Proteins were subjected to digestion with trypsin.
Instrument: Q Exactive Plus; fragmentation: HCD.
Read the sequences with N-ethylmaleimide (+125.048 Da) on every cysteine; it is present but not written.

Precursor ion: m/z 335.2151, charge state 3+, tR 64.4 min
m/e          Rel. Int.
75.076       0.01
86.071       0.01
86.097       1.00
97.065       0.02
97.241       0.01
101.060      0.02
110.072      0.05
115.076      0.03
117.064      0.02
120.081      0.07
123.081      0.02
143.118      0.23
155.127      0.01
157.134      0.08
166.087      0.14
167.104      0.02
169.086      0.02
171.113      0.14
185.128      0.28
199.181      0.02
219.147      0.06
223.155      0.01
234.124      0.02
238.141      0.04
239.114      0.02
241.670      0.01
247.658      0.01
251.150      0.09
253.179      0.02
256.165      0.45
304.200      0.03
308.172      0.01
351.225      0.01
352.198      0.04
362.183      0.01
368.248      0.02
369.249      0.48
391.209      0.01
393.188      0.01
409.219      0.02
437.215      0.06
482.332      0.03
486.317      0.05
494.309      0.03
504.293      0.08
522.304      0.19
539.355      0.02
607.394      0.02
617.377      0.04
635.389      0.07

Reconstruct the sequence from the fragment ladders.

At charge 3+, a precursor m/z of 335.2151 gives a neutral mass of 1002.623 Da.

y fragments, read from the C-terminus, starting with one water and one proton (19.018):
y1 185.128: +166.110 = R(+10.01)
y2 256.165: +71.037 = A
y3 369.249: +113.084 = L/I
y4 482.332: +113.083 = L/I
y5 539.355: +57.023 = G
Interval from the last y ion to the full peptide (MH+): 464.28 = a stretch of undetermined residues

b ions: N-terminus first, starting mass one proton (1.007):
b2 251.150: +250.143 = maybe H + L/I; order not shown
b3 352.198: +101.048 = T
b5 522.304: +170.106 = maybe A + V, or G + L/I; order not shown
b6 635.389: +113.085 = L/I
From the end of the b ladder to the whole peptide (MH+, less water): 350.23 = a stretch of undetermined residues

Given the precursor mass, the b ion at 352.198 and the y ion at 539.355 break bonds that are 113.09 apart: L/I

That gives [gap 250.143]TLGLLAR[Label:13C(6)15N(4)]; these steps do not settle the rest. L = Leu or Ile.

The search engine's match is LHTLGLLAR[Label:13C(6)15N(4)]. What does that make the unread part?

LH weighs 250.143, for the gap of 250.143.
Its calculated mass is 1002.621 Da, and the precursor gives 1002.623.

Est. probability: 0.99
Fragment assignments: 86.10 -> imm(L/I), 110.07 -> imm(H), 143.12 -> int. LG-CO, 171.11 -> int. LG, 185.13 -> y1, 223.16 -> a2, 239.11 -> int. HT, 241.67 -> y4²⁺, 251.15 -> b2, 256.17 -> y2, 352.20 -> b3, 369.25 -> y3, 409.22 -> int. HTLG, 482.33 -> y4, 494.31 -> a5, 504.29 -> b5-H2O, 522.30 -> b5, 539.36 -> y5, 607.39 -> a6, 617.38 -> b6-H2O, 635.39 -> b6